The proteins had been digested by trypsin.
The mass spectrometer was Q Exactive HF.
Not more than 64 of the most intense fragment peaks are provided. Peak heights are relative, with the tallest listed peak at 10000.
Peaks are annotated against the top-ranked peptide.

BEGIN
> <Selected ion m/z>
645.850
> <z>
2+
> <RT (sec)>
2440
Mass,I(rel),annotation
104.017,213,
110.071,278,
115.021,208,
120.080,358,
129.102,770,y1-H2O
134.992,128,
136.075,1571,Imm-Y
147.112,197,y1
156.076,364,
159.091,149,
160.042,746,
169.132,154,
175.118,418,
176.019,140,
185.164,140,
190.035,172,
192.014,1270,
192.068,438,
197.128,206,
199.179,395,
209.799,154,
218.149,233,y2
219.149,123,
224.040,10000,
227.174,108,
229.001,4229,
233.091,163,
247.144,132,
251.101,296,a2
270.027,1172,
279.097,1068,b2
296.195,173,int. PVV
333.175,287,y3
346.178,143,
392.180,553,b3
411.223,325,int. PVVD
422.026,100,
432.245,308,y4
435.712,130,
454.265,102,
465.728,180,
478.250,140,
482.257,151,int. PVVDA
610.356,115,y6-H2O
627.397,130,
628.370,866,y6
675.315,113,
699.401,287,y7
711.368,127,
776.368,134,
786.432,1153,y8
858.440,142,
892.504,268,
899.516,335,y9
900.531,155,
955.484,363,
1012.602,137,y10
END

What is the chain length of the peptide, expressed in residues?
A total of 12 residues.

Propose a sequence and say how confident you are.
YDLISAPVVDAK (confidence 0.99)

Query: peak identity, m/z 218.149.
mz=218.149; ion=y2; description=the last 2 residues (AK), charge 1+